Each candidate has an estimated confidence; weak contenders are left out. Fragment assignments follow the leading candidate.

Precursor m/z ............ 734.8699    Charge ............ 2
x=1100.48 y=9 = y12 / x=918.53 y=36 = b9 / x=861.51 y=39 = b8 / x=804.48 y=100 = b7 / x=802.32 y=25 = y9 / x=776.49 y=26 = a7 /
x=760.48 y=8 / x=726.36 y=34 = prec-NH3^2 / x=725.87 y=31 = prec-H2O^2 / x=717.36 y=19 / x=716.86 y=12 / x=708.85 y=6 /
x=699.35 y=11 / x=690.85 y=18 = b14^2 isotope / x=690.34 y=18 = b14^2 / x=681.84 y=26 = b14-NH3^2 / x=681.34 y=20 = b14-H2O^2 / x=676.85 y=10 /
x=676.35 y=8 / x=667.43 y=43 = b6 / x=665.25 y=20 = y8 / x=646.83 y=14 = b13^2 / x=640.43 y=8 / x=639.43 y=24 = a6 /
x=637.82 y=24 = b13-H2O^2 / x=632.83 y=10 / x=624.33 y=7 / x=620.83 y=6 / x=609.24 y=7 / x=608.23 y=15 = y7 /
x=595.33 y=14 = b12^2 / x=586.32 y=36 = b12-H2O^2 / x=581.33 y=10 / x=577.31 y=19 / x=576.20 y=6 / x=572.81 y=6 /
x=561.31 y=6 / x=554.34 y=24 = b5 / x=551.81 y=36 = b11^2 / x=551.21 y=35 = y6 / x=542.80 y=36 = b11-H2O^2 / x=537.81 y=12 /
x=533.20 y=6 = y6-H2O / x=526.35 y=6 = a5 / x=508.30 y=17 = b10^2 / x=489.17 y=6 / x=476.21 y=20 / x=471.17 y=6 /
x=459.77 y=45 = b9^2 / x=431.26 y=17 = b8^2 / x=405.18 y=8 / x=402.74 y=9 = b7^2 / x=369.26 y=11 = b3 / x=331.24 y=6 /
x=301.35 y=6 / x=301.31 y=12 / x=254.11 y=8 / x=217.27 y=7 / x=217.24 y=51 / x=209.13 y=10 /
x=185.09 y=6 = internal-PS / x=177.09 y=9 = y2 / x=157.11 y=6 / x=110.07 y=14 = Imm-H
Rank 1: RVLGQLHGGPSSCSA
Conf.: firm
Runners-up: none close
Molecular formula: C60H101N21O20S
Explained intensity: 73%
Stretches of unproven order: R1-L3, G4-Q5

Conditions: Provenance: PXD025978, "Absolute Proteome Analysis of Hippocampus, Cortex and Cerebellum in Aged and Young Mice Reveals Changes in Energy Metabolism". Material from Mus musculus was analysed. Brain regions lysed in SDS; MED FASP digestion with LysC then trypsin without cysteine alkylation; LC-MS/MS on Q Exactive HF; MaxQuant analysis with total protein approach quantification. The digesting enzyme was trypsin. Setup: Q Exactive HF, HCD.